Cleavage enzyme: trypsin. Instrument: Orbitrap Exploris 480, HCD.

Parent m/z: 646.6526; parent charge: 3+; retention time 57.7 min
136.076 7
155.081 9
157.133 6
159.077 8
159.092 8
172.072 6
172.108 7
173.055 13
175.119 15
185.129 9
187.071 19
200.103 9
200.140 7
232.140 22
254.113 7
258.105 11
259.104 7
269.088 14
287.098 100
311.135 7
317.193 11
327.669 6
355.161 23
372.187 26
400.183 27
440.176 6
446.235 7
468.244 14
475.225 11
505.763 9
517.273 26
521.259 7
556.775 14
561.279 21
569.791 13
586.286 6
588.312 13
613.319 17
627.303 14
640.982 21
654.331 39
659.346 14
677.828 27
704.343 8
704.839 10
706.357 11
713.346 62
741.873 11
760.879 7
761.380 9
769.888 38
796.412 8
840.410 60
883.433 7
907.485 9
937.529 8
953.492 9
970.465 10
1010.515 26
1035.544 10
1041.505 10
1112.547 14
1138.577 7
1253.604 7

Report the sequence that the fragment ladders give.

With m/z 646.6526 and charge 3+, the precursor has a neutral mass of 1936.936 Da.

The y-ion series, read from the C-terminus, with a start of 19.018 (water plus a proton):
y1 175.119: +156.101 = R
y3 317.193: +142.074 = maybe A + A
y4 446.235: +129.042 = E
y5 517.273: +71.038 = A
y6 654.331: +137.058 = H
y7 840.410: +186.079 = W
y8 953.492: +113.082 = L/I
y9 1010.515: +57.023 = G
y10 1138.577: +128.062 = Q
y11 1253.604: +115.027 = D
Remainder from the last y ion to MH+: 684.34 = a gap that this step does not resolve

b series | from N-terminus | start H+ (1.007):
b2 173.055: +172.048 = perhaps D + G (order unknown)
b3 287.098: +114.043 = N
b4 400.183: +113.085 = L/I

From b 400.183, y 1253.604 and the neutral mass: 285.16 = perhaps E + R, or V + W (order unknown)

What the steps support is [172.048]NL[285.16]DQGLWHAE[142.074]R; they leave the rest open. L is written for L/I.

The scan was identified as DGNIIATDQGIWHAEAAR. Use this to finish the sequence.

DG weighs 172.048, for the gap of 172.048.
IAT weighs 285.169, for the gap of 285.16.
AA weighs 142.074, for the gap of 142.074.
The whole peptide comes to 1936.939 Da, against 1936.936 measured.

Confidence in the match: firm, 99%
Peak labels: 175.119 (y(1) +R) | 317.193 (y(3) +AA) | 446.235 (y(4) +E) | 517.273 (y(5) +A) | 654.331 (y(6) +H) | 327.669 (y(6)++) | 840.410 (y(7) +W) | 953.492 (y(8) +I) | 1010.515 (y(9) +G) | 505.763 (y(9)++) | 1138.577 (y(10) +Q) | 569.791 (y(10)++) | 1253.604 (y(11) +D) | 627.303 (y(11)++) | 677.828 (y(12)++ +T) | 713.346 (y(13)++ +A) | 769.888 (y(14)++ +I) | 173.055 (b(2) +DG) | 287.098 (b(3) +N) | 400.183 (b(4) +I) | 468.244 (y(8)-H2O++) | 561.279 (y(10)-NH3++) | 704.343 (y(13)-H2O++) | 704.839 (y(13)-NH3++) | 760.879 (y(14)-H2O++) | 761.380 (y(14)-NH3++) | 269.088 (b(3)-H2O) | 259.104 (a(3)) | 372.187 (a(4)) | 640.982 (precursor-NH3+++) | 157.133 (int IA-CO) | 172.072 (int GN) | 185.129 (int IA) | 159.092 (Imm-W)